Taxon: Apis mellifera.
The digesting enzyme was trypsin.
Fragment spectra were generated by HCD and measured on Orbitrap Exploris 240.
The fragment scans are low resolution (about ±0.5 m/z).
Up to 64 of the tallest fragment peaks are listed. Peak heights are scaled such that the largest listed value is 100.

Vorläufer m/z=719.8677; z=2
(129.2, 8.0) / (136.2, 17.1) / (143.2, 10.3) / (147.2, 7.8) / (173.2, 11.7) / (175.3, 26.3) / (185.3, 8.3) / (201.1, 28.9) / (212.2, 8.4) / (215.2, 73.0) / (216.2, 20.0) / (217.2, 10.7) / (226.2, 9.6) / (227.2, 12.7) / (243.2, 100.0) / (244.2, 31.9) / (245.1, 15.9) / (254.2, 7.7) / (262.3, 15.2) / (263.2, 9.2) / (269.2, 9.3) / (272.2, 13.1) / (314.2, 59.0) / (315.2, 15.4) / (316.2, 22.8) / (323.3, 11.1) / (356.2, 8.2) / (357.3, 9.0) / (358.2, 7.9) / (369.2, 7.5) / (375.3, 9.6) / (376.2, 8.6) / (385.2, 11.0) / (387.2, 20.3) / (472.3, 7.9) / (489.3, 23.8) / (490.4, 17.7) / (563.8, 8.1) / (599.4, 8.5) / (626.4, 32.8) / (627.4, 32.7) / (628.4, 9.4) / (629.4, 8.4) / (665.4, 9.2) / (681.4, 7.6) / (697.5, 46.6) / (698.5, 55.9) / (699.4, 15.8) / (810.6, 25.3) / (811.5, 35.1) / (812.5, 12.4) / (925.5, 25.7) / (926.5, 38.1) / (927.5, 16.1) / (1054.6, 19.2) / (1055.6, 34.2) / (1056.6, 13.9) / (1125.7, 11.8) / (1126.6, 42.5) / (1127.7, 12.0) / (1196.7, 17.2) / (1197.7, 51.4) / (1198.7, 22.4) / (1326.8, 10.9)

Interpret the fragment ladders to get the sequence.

At charge 2+, a precursor m/z of 719.8677 gives a neutral mass of 1437.721 Da.

y-ion series, C-terminus onward, starting at 19.018 (water plus a proton):
y1 175.3: +156.3 = R
y2 262.3: +87.0 = S
y3 375.3: +113.0 = L/I
y4 489.3: +114.0 = N
y5 626.4: +137.1 = H
y6 697.5: +71.1 = A
y7 810.6: +113.1 = L/I
y8 925.5: +114.9 = D
y9 1054.6: +129.1 = E
y10 1125.7: +71.1 = A
y11 1196.7: +71.0 = A
What remains between the final y ion and the whole peptide (MH+)? 242.0 = a gap that fits E + L/I, or K/Q + N (order open)

For the b series, read from the N-terminus and start from a proton (1.007):
b2 243.2: +242.2 = a gap that fits E + L/I, or K/Q + N (order open)
b3 314.2: +71.0 = A
b4 385.2: +71.0 = A

So far the sequence reads (242.2 Da)AAEDLAHNLSR, with masses in place of the unread parts. L stands for leucine or isoleucine, which have the same mass.

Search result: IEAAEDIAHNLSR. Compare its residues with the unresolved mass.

The gap of 242.2 is IE, calculated 242.127.
The peptide's calculated mass is 1437.721 Da.

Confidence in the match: very strong
Ion assignments: b2 243.2 | a2 215.2 | b3 314.2 | y6 697.5 | y5 626.4 | y1 175.3 | y8 925.5 | y7 810.6 | y4 489.3 | y9 1054.6 | y11 1196.7 | y2 262.3 | y10 1125.7 | b4 385.2 | b2-NH3 226.2 | y3 375.3 | a4 or y3-H2O 357.3 | y4-NH3 472.3